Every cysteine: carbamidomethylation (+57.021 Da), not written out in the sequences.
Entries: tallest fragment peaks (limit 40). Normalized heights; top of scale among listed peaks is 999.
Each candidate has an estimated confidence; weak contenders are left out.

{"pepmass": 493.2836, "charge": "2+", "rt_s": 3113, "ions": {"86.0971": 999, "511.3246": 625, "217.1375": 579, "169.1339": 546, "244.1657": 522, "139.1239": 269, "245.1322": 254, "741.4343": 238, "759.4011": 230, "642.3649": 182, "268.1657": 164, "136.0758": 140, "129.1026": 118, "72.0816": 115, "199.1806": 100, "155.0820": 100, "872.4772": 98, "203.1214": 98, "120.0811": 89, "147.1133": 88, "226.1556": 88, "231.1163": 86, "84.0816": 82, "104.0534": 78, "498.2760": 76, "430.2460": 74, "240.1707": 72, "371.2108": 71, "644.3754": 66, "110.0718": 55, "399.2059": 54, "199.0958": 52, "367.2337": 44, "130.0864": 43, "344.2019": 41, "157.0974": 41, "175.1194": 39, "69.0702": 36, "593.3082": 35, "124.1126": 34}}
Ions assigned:
72.0816  imm V
84.0816  imm K-NH3
86.0971  imm L/I
104.0534  imm M
129.1026  y1-H2O
130.0864  y1-NH3
147.1133  y1
155.0820  internal-PG
203.1214  internal-MV-CO
217.1375  a2
226.1556  y2-H2O
231.1163  internal-MV
244.1657  y2
245.1322  b2
268.1657  internal-PGL
344.2019  b3
399.2059  internal-MPGL
511.3246  y5
642.3649  y6
741.4343  y7
872.4772  y8
First choice: IMVMPGLPK
Confidence: 99%
Error: +2.7 ppm | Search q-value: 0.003 | From protein: Formate--tetrahydrofolate ligase (fhs, A0A0B7GWW1) | Residues: 531-539 | Cleavage: one end was not made by the enzyme | Residues the ladder does not order: P5-L7

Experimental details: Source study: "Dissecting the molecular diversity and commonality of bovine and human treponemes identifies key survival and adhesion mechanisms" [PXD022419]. The sample: organism: Treponema phagedenis; material: cell pellet. Protein digestion was performed with trypsin. The instrument used was Q Exactive.